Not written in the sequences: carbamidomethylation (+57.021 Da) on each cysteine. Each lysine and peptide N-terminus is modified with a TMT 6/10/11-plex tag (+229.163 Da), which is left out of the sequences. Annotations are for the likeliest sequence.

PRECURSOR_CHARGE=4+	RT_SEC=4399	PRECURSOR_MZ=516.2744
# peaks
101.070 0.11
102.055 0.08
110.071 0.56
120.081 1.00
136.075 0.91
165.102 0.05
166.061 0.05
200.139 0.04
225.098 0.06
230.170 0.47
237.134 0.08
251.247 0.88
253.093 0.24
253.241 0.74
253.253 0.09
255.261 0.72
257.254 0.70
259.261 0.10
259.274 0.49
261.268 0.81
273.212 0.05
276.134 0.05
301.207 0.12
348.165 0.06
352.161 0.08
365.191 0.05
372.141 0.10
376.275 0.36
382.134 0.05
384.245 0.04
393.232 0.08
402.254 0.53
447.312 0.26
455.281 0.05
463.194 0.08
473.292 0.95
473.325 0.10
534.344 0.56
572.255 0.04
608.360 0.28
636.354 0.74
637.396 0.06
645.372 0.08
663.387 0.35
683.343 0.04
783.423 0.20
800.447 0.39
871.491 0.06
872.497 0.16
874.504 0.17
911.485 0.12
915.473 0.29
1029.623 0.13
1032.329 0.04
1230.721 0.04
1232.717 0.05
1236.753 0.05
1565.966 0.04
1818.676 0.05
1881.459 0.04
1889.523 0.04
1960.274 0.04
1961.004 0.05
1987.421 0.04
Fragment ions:
* 101.070 = Q immonium
* 102.055 = E immonium
* 110.071 = H immonium
* 120.081 = F immonium
* 136.075 = Y immonium
* 225.098 = internal-HD-CO
* 230.170 = whole tag
* 237.134 = internal-VH
* 253.093 = internal-HD
* 273.212 = a1+
* 276.134 = internal-FQ
* 301.207 = b1+
* 352.161 = internal-VHD
* 365.191 = internal-QVH
* 376.275 = y1+
* 382.134 = internal-DHE
* 384.245 = b2-H2O+
* 402.254 = b2+
* 447.312 = y2+
* 455.281 = b3-H2O+
* 473.292 = b3+
* 534.344 = y3+
* 608.360 = a4+
* 636.354 = b4+
* 645.372 = y4-H2O+
* 663.387 = y4+
* 783.423 = b5+
* 800.447 = y5+
* 911.485 = b6+
* 915.473 = y6+
Best hit: ATAYFQVHDHESAK
Est. probability: 0.99
Modified residues: only the fixed ones | Molecular formula: C87[13C]8H142N22[15N]2O27 | Monoisotopic mass: 2061.0685 Da | Protein match: FK506-binding protein 4/5 (MGAL_10B038088, A0A8B6G5C9) | Protein's organism: Mytilus galloprovincialis | Residues the ladder does not order: V7-H8

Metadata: Sample origin: Mytilus galloprovincialis. Mediterranean mussels were exposed for 7 and 28 days to seawater (control), an acetone solvent control, or 10 µg/L of the flame retardant TDCPP, and their gill proteomes were compared. Gill protein pools from the six treatments were labelled with TMT 6-plex, with one pool per treatment in each of three multiplexed experiments. Each experiment was split into eight high-pH reversed-phase fractions. The sample: run type: fraction series; material: gills; mixed conditions: control, solvent control (acetone) and TDCPP 10 µg/L at 7 and 28 days; extract: high pH reversed-phase peptide fraction; fraction: fraction 5. The digesting enzyme was trypsin. Measured on LTQ Orbitrap Elite.